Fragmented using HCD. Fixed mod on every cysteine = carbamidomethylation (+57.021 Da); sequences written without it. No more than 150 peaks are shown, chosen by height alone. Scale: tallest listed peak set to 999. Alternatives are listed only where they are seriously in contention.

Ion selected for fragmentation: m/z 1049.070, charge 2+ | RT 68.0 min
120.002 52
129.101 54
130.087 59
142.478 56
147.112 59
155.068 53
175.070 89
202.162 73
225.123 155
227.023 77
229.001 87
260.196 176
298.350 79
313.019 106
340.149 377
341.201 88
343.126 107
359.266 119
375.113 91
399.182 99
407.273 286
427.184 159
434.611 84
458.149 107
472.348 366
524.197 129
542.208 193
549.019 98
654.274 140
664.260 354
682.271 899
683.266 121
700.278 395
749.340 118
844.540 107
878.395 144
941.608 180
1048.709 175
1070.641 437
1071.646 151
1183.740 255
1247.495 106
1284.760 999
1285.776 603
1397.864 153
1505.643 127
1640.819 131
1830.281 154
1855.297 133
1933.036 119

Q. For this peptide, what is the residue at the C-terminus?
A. Lysine, symbol K.

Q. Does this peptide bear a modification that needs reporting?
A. The answer is yes: cyclisation to pyroglutamate on the N-terminus.

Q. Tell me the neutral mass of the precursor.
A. It is 2096.125 Da, since (m/z − 1.00728) × 2 gives that value.

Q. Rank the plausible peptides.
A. (pyro)-QLDSDGTITIEEQIVLVLK
How sure: 0.99

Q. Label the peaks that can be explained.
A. 129.10 y_1-H2O, 130.09 y_1-NH3, 147.11 y_1, 225.12 b_2, 260.20 y_2, 340.15 b_3, 359.27 y_3, 375.11 internal-DSDG, 427.18 b_4, 472.35 y_4, 524.20 b_5-H2O, 542.21 b_5, 682.27 b_7-H2O, 700.28 b_7, 941.61 y_8, 1070.64 y_9, 1071.65 y_9 13C, 1183.74 y_10, 1284.76 y_11, 1397.86 y_12, 1933.04 b_18-H2O

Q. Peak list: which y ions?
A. y1, y2, y3, y4, y8, y9, y10, y11 and y12.

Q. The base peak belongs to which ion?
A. That's y_11 at m/z 1284.760, in other words the last 11 residues (TIEEQIVLVLK), charge 1+.